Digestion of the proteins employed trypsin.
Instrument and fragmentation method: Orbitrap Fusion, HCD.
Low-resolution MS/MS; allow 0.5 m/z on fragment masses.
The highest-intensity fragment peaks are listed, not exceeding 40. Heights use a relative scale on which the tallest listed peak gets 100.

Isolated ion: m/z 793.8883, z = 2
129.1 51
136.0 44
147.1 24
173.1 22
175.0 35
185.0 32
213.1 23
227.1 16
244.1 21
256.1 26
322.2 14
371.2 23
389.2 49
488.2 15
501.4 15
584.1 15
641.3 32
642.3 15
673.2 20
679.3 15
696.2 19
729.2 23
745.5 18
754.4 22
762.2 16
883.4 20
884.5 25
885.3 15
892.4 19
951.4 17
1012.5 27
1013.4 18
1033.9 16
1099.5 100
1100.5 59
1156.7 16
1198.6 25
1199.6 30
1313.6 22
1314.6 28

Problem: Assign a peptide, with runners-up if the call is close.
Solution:
  SSVDVSEELGYVFR: very high, 99%

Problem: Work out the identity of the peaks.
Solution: {"1099.5": "y9", "1100.5": "y9+i", "389.2": "b4", "136.0": "Y immonium", "175.0": "b2 or y1", "641.3": "y5", "1012.5": "y8", "256.1": "b3-H2O", "1198.6": "y10", "147.1": "a2", "371.2": "b4-H2O", "754.4": "y6", "1313.6": "y11", "883.4": "y7", "1013.4": "y8+i", "642.3": "y5+i", "488.2": "b5", "322.2": "y2"}

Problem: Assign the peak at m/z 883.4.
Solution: mz=883.4; ion=y7; description=the last 7 residues (ELGYVFR), charge 1+

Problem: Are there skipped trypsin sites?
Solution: It has none.

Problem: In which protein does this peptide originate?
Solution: Uroporphyrinogen decarboxylase (XELAEV_18023077mg, A0A974HNR6), residues 126 to 139 (not unique: other genes encoding it, 3).